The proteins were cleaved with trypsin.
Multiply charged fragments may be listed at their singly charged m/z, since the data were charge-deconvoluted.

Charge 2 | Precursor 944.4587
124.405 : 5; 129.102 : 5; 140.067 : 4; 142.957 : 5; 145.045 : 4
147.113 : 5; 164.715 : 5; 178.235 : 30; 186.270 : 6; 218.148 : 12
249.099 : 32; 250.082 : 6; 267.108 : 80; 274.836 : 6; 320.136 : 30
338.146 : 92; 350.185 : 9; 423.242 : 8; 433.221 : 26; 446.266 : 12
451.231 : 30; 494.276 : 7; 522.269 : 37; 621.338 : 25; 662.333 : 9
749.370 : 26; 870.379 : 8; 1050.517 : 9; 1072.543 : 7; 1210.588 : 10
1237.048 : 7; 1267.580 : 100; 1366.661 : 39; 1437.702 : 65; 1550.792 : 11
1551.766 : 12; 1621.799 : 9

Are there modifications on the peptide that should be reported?
Yes, namely carbamidomethylation on C8.

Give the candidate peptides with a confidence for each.
#1 EHALAVGC[+57.0215]TSLSTDDIAK - 99%

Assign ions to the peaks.
1267.58 = y12 | 338.15 = b3 | 267.11 = b2 | 1437.70 = y14 | 1366.66 = y13 | 522.27 = b5 | 249.10 = b2-H2O | 320.14 = b3-H2O | 451.23 = b4 | 749.37 = y7 | 433.22 = b4-H2O | 621.34 = b6 | 446.27 = y4 | 218.15 = y2 | 1550.79 = y15 | 1050.52 = y10 | 1621.80 = y16 | 662.33 = y6 | 494.28 = a5 | 129.10 = y1-H2O | 147.11 = y1

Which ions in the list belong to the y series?
y1, y2, y4, y6, y7, y10, y12, y13, y14, y15 and y16.